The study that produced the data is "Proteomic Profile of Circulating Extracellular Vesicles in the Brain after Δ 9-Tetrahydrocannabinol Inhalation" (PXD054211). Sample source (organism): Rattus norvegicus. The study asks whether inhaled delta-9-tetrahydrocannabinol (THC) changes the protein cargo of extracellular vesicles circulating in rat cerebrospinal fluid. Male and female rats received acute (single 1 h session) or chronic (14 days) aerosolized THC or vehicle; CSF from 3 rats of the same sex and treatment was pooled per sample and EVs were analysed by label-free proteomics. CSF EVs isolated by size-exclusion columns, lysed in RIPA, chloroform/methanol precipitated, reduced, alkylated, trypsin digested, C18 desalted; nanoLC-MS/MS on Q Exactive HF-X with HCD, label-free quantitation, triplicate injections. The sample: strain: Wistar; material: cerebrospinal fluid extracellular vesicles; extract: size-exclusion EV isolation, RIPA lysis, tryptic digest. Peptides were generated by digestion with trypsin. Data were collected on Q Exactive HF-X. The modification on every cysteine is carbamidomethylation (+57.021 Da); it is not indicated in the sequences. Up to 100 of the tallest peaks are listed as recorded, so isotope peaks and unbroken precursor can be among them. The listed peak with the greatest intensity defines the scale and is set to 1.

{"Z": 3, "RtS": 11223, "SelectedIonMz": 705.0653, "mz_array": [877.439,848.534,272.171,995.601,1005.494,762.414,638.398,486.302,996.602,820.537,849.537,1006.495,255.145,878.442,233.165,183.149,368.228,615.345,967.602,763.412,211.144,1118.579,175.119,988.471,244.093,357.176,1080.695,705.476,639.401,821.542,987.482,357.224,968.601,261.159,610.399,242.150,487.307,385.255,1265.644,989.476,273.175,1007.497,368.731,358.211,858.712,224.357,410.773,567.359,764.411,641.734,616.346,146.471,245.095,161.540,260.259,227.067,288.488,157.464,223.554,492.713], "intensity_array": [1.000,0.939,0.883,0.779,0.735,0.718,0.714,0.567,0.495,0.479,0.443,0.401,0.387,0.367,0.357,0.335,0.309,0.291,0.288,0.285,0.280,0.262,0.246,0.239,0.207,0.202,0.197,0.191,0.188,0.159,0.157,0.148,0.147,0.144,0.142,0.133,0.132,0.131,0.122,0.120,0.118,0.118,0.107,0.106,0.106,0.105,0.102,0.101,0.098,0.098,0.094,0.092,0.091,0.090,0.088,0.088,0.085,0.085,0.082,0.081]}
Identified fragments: y1 +R 175.119; y2 +P 272.171; y3 +L 385.255; y4 +T 486.302; y5 +E 615.345; y6 +F 762.414; y7 +D 877.439; y8 +Q 1005.494; y9 +I 1118.579; y10 +F 1265.644; b3 +ISR 357.224; b5 +PI 567.359; b6 +A 638.398; b7 2+ +P 368.228; b8 +I 848.534; b9 +F 995.601; y2-NH3 255.145; y8-H2O 987.482; y8-NH3 988.471; a6 610.399; a8 820.537; a9 967.602; int(PI-CO) 183.149; int(PI) 211.144; int(IF-CO) 233.165; int(IQ) 242.150; int(QD) 244.093; int(IF) 261.159; int(IQD) 357.176; int(PIF) 358.211; y2 M+1 273.175; b7 2+ M+1 368.731; y4 M+1 487.307; y5 M+1 616.346; b6 M+1 639.401; y6 M+1 763.412; y6 M+2 764.411; a8 M+1 821.542; b8 M+1 849.537; y7 M+1 878.442; a9 M+1 968.601; y8-NH3 M+1 989.476; b9 M+1 996.602; y8 M+1 1006.495; y8 M+2 1007.497
Potential peptides:
#1 ISRPIAPIFIQDFETLPR [secure, 99%]
Mass error: +0.4 ppm
Share of listed intensity explained: 90%
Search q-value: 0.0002
Order taken from the database: I1-R3, P4-I5